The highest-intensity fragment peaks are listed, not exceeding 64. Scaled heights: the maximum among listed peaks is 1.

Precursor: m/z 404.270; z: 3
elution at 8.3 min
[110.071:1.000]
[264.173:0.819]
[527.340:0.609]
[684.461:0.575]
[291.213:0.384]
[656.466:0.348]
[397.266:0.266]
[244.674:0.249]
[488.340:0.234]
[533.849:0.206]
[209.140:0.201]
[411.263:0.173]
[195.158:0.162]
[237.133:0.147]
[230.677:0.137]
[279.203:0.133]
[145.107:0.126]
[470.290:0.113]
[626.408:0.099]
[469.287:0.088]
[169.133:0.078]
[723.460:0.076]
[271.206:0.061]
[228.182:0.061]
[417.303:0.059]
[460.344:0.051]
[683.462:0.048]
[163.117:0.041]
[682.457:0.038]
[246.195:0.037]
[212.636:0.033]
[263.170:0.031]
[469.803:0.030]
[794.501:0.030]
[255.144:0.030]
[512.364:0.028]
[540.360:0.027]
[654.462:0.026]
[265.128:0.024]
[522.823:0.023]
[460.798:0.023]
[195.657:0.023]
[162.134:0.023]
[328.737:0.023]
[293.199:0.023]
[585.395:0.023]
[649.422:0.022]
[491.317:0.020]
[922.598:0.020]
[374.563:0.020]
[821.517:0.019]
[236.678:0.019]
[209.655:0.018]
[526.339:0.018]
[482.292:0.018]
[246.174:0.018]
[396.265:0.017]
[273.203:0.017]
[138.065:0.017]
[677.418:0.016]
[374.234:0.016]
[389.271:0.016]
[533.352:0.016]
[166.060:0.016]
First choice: [iTRAQ4plex]-K[iTRAQ4plex]APVHVK[iTRAQ4plex], probability 99%
Molecular formula: C48[13C]9H99N14[15N]3O11 | Calculated mass: 1209.7923 Da | Intensity explained: 72% | Cleavages seen: 6 of 6 | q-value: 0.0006 | Protein: Bifunctional glutamate/proline--tRNA ligase (EPRS1, P07814) | Position in protein: 142-148 | Observed mass: 1209.788 Da
Peak identities: 291.21 y1, 527.34 y3, 264.17 y3++, 626.41 y4, 723.46 y5, 794.50 y6, 417.30 b1, 488.34 b2, 244.67 b2++, 585.40 b3, 293.20 b3++, 684.46 b4, 821.52 b5, 411.26 b5++, 460.80 b6++, 273.20 y1-H2O, 460.34 a2, 656.47 a4, 209.14 VH-CO internal, 237.13 VH internal, 110.07 immonium H, 145.11 intact tag

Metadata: This sample is of Homo sapiens origin. The sample: strain: HCT116; material: cells; health: colorectal cancer; itraq mix: metastatic clone (116, 117) vs non-metastatic parent clone (114, 115). For digestion, trypsin was used. Which instrument? LTQ Orbitrap Velos.